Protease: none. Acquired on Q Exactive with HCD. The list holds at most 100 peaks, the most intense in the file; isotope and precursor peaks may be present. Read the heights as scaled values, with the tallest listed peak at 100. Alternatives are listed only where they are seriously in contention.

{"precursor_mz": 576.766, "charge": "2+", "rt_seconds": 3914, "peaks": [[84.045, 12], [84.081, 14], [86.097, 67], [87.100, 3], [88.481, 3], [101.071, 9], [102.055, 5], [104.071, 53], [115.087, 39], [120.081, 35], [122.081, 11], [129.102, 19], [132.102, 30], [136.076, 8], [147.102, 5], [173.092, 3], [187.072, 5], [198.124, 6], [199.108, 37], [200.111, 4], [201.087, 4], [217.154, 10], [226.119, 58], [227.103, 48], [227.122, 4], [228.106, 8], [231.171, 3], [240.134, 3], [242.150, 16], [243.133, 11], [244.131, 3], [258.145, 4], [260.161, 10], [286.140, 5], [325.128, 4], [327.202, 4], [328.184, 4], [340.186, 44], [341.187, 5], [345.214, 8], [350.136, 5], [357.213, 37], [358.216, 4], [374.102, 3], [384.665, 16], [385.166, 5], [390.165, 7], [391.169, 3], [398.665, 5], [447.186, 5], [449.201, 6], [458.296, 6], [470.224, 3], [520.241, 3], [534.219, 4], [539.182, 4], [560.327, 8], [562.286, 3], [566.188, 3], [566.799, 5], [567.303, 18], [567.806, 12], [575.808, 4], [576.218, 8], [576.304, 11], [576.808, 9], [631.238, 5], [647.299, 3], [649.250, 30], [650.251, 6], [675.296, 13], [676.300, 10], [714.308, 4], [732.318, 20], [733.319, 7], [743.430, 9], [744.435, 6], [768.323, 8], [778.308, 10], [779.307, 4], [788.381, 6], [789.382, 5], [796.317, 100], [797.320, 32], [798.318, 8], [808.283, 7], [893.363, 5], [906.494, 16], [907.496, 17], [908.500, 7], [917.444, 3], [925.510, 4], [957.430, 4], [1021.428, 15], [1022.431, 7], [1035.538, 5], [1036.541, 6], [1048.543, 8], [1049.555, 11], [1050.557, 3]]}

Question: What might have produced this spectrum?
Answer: KEEM(+15.99)DFPQL
Probability: 0.99

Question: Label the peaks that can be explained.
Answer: 796.32 [b6], 86.10 [immonium L/I], 340.19 [y3-NH3], 357.21 [y3], 120.08 [immonium F], 797.32 [b6 M+1], 132.10 [y1], 649.25 [b5], 732.32 [b6-CH4SO], 242.15 [y2-H2O], 1021.43 [b8], 84.08 [immonium K-NH3], 84.05 [immonium E-H2O], 243.13 [y2-NH3], 260.16 [y2], 778.31 [b6-H2O], 101.07 [immonium Q], 768.32 [a6], 798.32 [b6 M+2], 1022.43 [b8 M+1], 733.32 [b6-CH4SO M+1], 650.25 [b5 M+1], 341.19 [y3-NH3 M+1], 447.19 [b7 2+], 102.06 [immonium E], 893.36 [b7], 398.67 [b6 2+], 631.24 [b5-H2O], 258.15 [b2], 534.22 [b4], 358.22 [y3 M+1], 957.43 [b8-CH4SO], 325.13 [b5 2+], 539.18 [int(EM(+15.99)DF)], 779.31 [b6-H2O M+1], 87.10 [immonium L/I M+1], 470.22 [b4-CH4SO], 240.13 [b2-H2O]